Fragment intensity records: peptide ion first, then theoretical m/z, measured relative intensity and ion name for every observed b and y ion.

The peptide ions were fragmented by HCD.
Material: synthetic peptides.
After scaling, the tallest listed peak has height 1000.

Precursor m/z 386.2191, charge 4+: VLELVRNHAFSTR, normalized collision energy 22
175.119;6[y(1)] 213.160;40[b(2)] 240.126;1[y(6)+++] 255.637;3[y(4)++] 276.167;4[y(2)]
291.156;6[y(5)++] 321.191;5[b(8)+++] 330.174;1[y(8)+++] 342.202;3[b(3)] 344.870;10[b(9)+++]
359.685;7[y(6)++] 363.197;52[y(9)+++] 363.199;52[y(3)] 393.893;1[b(10)+++] 400.891;40[y(10)+++]
416.707;2[y(7)++] 443.906;524[y(11)+++] 455.286;1[b(4)] 481.283;17[b(8)++] 481.600;1000[y(12)+++]
494.757;17[y(8)++] 510.267;120[y(4)] 516.801;6[b(9)++] 544.291;52[y(9)++] 581.304;39[y(5)]
600.833;116[y(10)++] 665.355;47[y(11)++] 718.363;1[y(6)] 824.499;2[b(7)] 832.406;1[y(7)]

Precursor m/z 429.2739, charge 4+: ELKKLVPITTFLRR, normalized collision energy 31
175.119;59[y(1)] 243.134;5[b(2)] 296.190;5[y(4)++] 306.708;1[b(5)++] 331.220;5[y(2)]
335.206;358[y(8)+++] 346.714;21[y(5)++] 368.229;1[y(9)+++] 371.229;4[b(3)] 397.238;276[y(6)++]
404.768;1[b(7)++] 424.264;2[b(11)+++] 444.304;7[y(3)] 448.622;3[y(11)+++] 453.780;218[y(7)++]
491.321;9[y(12)+++] 499.324;9[b(4)] 502.306;1000[y(8)++] 529.015;2[y(13)+++] 551.840;23[y(9)++]
591.373;6[y(4)] 608.382;12[y(10)++] 612.408;15[b(5)] 672.430;9[y(11)++] 692.420;7[y(5)]
692.434;7[b(12)++] 711.476;14[b(6)] 793.468;15[y(6)] 906.552;4[y(7)] 1003.605;1[y(8)]

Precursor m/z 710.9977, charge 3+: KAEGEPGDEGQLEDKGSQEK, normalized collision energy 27
147.113;102[y(1)] 200.139;119[b(2)] 276.155;59[y(2)] 329.182;120[b(3)] 338.685;185[y(6)++]
386.203;37[b(4)] 396.198;78[y(7)++] 457.199;36[b(9)++] 460.720;39[y(8)++] 485.709;23[b(10)++]
491.246;26[y(4)] 515.246;485[b(5)] 517.262;124[y(9)++] 548.267;161[y(5)] 549.739;77[b(11)++]
581.291;28[y(10)++] 606.281;43[b(12)++] 609.802;250[y(11)++] 612.299;17[b(6)] 669.320;64[b(7)]
670.802;20[b(13)++] 674.323;380[y(12)++] 676.362;92[y(6)] 731.836;130[y(13)++] 760.347;34[y(14)++]
784.347;218[b(8)] 791.389;155[y(7)] 808.874;1000[y(15)++] 820.874;25[b(16)++] 864.390;46[b(17)++]
873.395;40[y(16)++] 901.906;175[y(17)++] 913.390;126[b(9)] 920.432;162[y(8)] 928.419;47[b(18)++]
966.427;234[y(18)++] 970.411;43[b(10)] 992.940;81[b(19)++] 1001.945;331[y(19)++] 1033.516;154[y(9)]
1098.470;148[b(11)] 1211.554;34[b(12)] 1218.596;36[y(11)] 1340.596;37[b(13)] 1455.623;56[b(14)]
1519.687;13[y(14)]

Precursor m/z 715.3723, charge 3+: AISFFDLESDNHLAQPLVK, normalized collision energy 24
147.113;18[y(1)] 185.128;275[b(2)] 246.181;16[y(2)] 272.160;86[b(3)] 419.229;15[b(4)]
453.282;5[y(8)++] 456.318;84[y(4)] 510.303;14[y(9)++] 566.297;9[b(5)] 567.817;8[y(10)++]
584.377;18[y(5)] 611.333;56[y(11)++] 655.414;32[y(6)] 675.854;76[y(12)++] 681.324;10[b(6)]
688.810;2[b(12)++] 732.396;101[y(13)++] 768.498;19[y(7)] 789.910;260[y(14)++] 794.408;3[b(7)]
844.899;2[b(15)++] 863.444;486[y(15)++] 905.557;11[y(8)] 923.451;2[b(8)] 936.978;198[y(16)++]
980.494;1000[y(17)++] 1019.600;11[y(9)] 1037.036;6[y(18)++] 1134.627;7[y(10)] 1221.659;20[y(11)]
1350.701;10[y(12)] 1376.612;8[b(12)] 1578.812;3[y(14)]

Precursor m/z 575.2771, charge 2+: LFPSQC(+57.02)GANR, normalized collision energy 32
175.119;24[y(1)] 261.160;67[b(2)] 289.162;12[y(2)] 353.158;19[y(6)++] 360.199;10[y(3)]
396.674;14[y(7)++] 417.220;56[y(4)] 445.201;1000[y(8)++] 518.735;64[y(9)++] 577.251;129[y(5)]
705.310;133[y(6)] 792.342;248[y(7)] 889.394;615[y(8)] 1036.463;9[y(9)]

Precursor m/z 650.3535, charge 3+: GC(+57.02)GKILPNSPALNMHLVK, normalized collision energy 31
147.113;566[y(1)] 218.059;155[b(2)] 246.181;275[y(2)] 359.265;114[y(3)] 363.702;158[b(7)++]
371.207;102[y(6)++] 464.239;145[b(9)++] 496.324;129[y(4)] 511.794;893[y(9)++] 516.260;409[b(5)]
629.344;1000[b(6)] 660.858;99[y(12)++] 741.408;444[y(6)] 840.440;285[b(8)] 854.492;617[y(7)]
925.529;643[y(8)] 927.472;616[b(9)] 1022.582;888[y(9)] 1109.614;133[y(10)]

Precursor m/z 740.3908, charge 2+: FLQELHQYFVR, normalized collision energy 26
175.119;206[y(1)] 261.160;187[b(2)] 274.187;64[y(2)] 389.218;214[b(3)] 421.256;136[y(3)]
425.222;65[y(6)++] 481.764;47[y(7)++] 518.261;297[b(4)] 530.267;17[b(8)++] 546.285;94[y(8)++]
584.319;256[y(4)] 610.315;726[y(9)++] 631.345;121[b(5)] 666.857;420[y(10)++] 712.378;493[y(5)]
768.404;219[b(6)] 849.437;1000[y(6)] 896.462;152[b(7)] 962.521;398[y(7)] 1059.526;80[b(8)]
1091.563;465[y(8)] 1206.594;74[b(9)] 1219.622;325[y(9)] 1305.663;128[b(10)] 1332.706;22[y(10)]